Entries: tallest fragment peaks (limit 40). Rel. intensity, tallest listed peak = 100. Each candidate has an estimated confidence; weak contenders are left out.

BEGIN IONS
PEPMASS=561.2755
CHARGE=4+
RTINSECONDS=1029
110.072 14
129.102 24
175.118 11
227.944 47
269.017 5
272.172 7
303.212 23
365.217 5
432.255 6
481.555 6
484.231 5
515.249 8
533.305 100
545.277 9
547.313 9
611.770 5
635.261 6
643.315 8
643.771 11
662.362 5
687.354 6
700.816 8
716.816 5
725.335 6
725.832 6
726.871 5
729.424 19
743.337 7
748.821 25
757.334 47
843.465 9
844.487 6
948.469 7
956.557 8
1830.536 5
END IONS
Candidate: KQEEQM[Oxidation]ETEHINPVTEKR - high
Modified residues: oxidation on M6
Chemical formula: C92H152N28O35S
Calculated monoisotopic mass: 2241.0696 Da
Precursor error: +1.5 ppm
Matched intensity: 68%
Species: Heterocephalus glaber
Measured neutral mass: 2241.073 Da
Residues the ladder does not order: K1-E4, T8-E9, P13-V14
Fragment ions:
175.118,y1
303.212,y2
432.255,y3
533.305,y4
729.424,y6
365.217,y6(2+)
843.465,y7
956.557,y8
547.313,y9(2+)
662.362,y11(2+)
726.871,y12(2+)
515.249,b4
643.315,b5
643.771,b10(2+)
757.334,b12(2+)
635.261,b10-17(2+)
748.821,b12-17(2+)
545.277,precursor-64(4+)
110.072,immonium H

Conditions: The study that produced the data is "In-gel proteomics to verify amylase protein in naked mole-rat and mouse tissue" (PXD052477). Organisms in this study: Mus musculus and Heterocephalus glaber. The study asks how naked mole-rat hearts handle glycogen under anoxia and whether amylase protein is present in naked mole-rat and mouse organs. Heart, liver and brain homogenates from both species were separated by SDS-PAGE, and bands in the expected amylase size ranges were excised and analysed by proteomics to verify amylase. Recorded for this sample: extract: in-gel tryptic digest. Protein digestion was performed with trypsin. Peptides were fragmented with HCD and the spectra were recorded on Orbitrap Exploris 480.